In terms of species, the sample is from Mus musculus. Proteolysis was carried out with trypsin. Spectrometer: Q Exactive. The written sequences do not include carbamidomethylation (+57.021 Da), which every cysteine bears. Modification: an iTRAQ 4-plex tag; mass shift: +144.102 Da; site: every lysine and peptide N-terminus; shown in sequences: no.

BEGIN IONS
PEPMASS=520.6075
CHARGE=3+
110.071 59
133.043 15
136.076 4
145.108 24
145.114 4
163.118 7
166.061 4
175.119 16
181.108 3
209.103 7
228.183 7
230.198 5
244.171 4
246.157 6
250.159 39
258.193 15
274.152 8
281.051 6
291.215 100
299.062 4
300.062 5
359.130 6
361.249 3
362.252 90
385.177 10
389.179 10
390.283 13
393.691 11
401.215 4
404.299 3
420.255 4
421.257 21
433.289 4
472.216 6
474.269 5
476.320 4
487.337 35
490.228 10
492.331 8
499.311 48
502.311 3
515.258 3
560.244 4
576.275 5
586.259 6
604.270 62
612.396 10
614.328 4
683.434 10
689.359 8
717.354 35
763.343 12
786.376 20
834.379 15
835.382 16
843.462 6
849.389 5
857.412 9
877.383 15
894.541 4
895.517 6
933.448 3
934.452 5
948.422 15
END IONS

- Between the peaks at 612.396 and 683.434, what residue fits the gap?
  The gap equals 71.038 and corresponds to alanine (A), which has a residue mass of 71.037.

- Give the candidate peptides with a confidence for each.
  EDTNLCAIHAK
Conf.: 99%
Other contenders: -

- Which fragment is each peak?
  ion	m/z
y_1	291.22
y_2	362.25
y_3	499.31
y_3++	250.16
y_4	612.40
y_5	683.43
y_6	843.46
b_1	274.15
b_2	389.18
b_3	490.23
b_4	604.27
b_5	717.35
b_6	877.38
b_7	948.42
b_3-H2O	472.22
b_4-H2O	586.26
a_1	246.16
a_4	576.28
a_5	689.36
a_6	849.39
int HA-CO	181.11
int HA	209.10
H immonium	110.07
C(cam) immonium	133.04
cleaved tag	145.11

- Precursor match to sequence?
  Calculated m/z: 520.6078; error: -0.7 ppm.

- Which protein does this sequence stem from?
  Histone H3.3 (H3-3a, P84244), residues 106 to 116; number of other genes with the same peptide: 9.

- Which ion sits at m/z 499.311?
  m/z 499.311 represents y_3, namely the last 3 residues (HAK), charge 1+.